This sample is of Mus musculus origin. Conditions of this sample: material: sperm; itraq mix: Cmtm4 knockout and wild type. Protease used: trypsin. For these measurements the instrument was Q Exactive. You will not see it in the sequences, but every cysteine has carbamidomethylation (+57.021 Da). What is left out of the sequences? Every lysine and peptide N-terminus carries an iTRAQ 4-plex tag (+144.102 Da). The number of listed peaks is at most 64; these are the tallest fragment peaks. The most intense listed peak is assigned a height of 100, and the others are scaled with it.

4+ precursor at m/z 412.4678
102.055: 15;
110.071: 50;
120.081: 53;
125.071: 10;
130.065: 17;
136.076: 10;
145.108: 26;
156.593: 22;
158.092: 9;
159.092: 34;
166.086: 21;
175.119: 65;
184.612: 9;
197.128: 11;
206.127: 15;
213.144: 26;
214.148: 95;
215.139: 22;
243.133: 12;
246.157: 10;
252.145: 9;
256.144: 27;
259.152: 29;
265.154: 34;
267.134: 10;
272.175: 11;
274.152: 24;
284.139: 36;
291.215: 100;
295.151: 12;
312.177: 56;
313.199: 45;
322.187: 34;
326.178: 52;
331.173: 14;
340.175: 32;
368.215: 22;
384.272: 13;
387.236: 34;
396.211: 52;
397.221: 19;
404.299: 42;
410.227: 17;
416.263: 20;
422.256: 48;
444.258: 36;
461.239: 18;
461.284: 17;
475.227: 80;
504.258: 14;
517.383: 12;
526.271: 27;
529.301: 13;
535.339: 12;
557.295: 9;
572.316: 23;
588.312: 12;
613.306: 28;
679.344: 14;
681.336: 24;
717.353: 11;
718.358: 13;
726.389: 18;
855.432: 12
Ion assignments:
175.119 → y1
312.177 → y2
396.211 → b2
110.071 → imm(H)
159.092 → imm(W)
340.175 → b4++
259.152 → b1
613.306 → y5
526.271 → y4
145.108 → intact tag
368.215 → a2
156.593 → y2++
397.221 → int. PWL
726.389 → y6
461.239 → b6++
102.055 → imm(E)
206.127 → y3++
679.344 → b4
331.173 → b4-H2O++
295.151 → y2-NH3
855.432 → y7
158.092 → y1-NH3
ID: NHPWLELSDVHR - confident
Modified residues: only the fixed ones
Elemental formula: C71[13C]3H111N22[15N]O20
Monoisotopic mass: 1645.8447 Da
Precursor mass error: -1.6 ppm
Share of listed intensity explained: 34%
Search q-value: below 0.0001
Taxon: Mus musculus
Neutral mass: 1645.842 Da
Residues whose order the peaks leave open: P3-W4